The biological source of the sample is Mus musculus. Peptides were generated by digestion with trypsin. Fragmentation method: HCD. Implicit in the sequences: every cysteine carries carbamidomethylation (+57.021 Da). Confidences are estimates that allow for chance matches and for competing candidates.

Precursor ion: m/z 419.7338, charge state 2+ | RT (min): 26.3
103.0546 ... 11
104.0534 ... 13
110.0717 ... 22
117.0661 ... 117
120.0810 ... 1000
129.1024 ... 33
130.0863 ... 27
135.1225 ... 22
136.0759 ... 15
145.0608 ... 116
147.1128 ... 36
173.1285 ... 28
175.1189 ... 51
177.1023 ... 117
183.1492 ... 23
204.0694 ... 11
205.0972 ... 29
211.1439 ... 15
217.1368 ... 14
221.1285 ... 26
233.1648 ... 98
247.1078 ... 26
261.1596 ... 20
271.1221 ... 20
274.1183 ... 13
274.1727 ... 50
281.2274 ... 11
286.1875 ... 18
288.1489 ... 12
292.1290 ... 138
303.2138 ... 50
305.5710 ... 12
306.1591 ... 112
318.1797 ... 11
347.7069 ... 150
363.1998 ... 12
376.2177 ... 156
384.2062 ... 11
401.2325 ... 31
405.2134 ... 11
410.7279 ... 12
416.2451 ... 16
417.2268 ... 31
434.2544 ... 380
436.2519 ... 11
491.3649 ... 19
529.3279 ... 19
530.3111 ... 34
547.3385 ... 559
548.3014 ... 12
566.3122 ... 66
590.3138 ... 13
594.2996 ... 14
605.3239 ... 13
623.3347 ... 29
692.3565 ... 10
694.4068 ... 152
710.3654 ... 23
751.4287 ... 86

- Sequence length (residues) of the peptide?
  The peptide is 7 residues long.

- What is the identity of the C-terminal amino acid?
  Lysine, i.e. K.

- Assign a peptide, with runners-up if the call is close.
  SGFLMRK
Confidence: 99%

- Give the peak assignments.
  147.1128 y1; 303.2138 y2; 434.2544 y3; 547.3385 y4; 274.1727 y4++; 694.4068 y5; 347.7069 y5++; 751.4287 y6; 376.2177 y6++; 145.0608 b2; 292.1290 b3; 405.2134 b4; 692.3565 b6; 129.1024 y1-H2O; 130.0863 y1-NH3; 286.1875 y2-NH3; 416.2451 y3-H2O; 417.2268 y3-NH3; 529.3279 y4-H2O; 530.3111 y4-NH3; 274.1183 b3-H2O; 117.0661 a2; 410.7279 p-H2O++; 177.1023 internal GF-CO; 205.0972 internal GF; 233.1648 internal FL-CO; 261.1596 internal FL; 288.1489 internal MR; 318.1797 internal GFL; 401.2325 internal LMR; 548.3014 internal FLMR; 104.0534 imm(M); 120.0810 imm(F)

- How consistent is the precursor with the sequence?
  Error in ppm: -0.1 (calculated m/z 419.7338).

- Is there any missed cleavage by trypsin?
  The count is 1, after R6.

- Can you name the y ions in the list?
  y1, y2, y3, y4, y5 and y6.

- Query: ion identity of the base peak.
  Ion: imm(F). m/z: 120.0810. Corresponds to the immonium ion of phenylalanine.